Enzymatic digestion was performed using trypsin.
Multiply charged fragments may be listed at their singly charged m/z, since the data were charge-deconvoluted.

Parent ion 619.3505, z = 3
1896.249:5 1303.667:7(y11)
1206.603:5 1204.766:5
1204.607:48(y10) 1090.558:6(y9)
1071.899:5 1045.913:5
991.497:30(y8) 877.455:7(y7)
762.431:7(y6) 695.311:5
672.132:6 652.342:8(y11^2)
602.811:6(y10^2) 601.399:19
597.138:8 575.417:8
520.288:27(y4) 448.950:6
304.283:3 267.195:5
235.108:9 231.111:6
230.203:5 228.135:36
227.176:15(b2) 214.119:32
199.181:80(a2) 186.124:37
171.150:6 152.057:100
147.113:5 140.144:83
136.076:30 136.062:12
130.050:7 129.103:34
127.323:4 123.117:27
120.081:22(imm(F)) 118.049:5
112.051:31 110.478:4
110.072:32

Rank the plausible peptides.
LIINVVNVNDNKPTFR (firm)

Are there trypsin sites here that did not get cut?
Missed sites: 0.